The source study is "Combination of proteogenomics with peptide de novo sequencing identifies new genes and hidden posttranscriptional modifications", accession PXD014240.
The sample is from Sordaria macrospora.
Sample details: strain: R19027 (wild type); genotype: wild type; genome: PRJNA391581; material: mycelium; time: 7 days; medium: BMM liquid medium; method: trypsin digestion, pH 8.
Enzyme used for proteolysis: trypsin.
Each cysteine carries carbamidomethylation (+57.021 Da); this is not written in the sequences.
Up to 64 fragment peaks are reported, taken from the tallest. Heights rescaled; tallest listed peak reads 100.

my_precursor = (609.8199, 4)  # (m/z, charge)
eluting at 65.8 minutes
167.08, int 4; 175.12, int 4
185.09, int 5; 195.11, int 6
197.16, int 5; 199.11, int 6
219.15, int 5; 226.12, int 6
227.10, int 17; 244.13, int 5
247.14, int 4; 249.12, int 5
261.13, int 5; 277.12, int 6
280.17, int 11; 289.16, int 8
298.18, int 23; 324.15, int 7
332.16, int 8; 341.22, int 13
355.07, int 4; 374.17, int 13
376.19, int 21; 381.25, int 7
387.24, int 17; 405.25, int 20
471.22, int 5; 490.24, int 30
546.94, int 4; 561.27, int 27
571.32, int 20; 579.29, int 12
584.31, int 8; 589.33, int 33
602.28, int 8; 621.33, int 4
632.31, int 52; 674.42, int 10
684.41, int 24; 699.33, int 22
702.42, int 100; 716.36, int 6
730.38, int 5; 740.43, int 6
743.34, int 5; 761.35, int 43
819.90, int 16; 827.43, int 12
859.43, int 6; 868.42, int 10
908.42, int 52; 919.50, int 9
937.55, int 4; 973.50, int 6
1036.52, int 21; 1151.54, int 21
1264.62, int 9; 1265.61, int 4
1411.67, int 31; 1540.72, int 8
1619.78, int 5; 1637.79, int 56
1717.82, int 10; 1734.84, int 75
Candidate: KYIPSIPPEFLDKFEAANSGGR (99%)
Formula: C112H170N28O33 | Mass error: +0.8 ppm | Precursor neutral mass: 2435.250 Da
Marked peaks:
167.08, int 4 none; 175.12, int 4 y1
185.09, int 5 int(PS); 195.11, int 6 int(PP)
197.16, int 5 none; 199.11, int 6 int(PE-CO)
219.15, int 5 none; 226.12, int 6 none
227.10, int 17 int(PE); 244.13, int 5 int(DK)
247.14, int 4 none; 249.12, int 5 int(EF-CO)
261.13, int 5 none; 277.12, int 6 int(EF)
280.17, int 11 int(IPS-H2O); 289.16, int 8 y3
298.18, int 23 int(IPS); 324.15, int 7 int(PPE)
332.16, int 8 none; 341.22, int 13 none
355.07, int 4 none; 374.17, int 13 int(PEF)
376.19, int 21 y4; 381.25, int 7 none
387.24, int 17 b3-H2O; 405.25, int 20 b3
471.22, int 5 int(PPEF); 490.24, int 30 y5
546.94, int 4 none; 561.27, int 27 y6
571.32, int 20 b5-H2O; 579.29, int 12 none
584.31, int 8 int(PPEFL); 589.33, int 33 b5
602.28, int 8 int(PEFLD); 621.33, int 4 none
632.31, int 52 y7; 674.42, int 10 a6
684.41, int 24 b6-H2O; 699.33, int 22 int(PPEFLD)
702.42, int 100 b6; 716.36, int 6 none
730.38, int 5 int(PEFLDK); 740.43, int 6 none
743.34, int 5 y8-H2O; 761.35, int 43 y8
819.90, int 16 none; 827.43, int 12 none
859.43, int 6 none; 868.42, int 10 none
908.42, int 52 y9; 919.50, int 9 none
937.55, int 4 none; 973.50, int 6 none
1036.52, int 21 y10; 1151.54, int 21 y11
1264.62, int 9 y12; 1265.61, int 4 none
1411.67, int 31 none; 1540.72, int 8 y14
1619.78, int 5 y15-H2O; 1637.79, int 56 y15
1717.82, int 10 y16-NH3; 1734.84, int 75 y16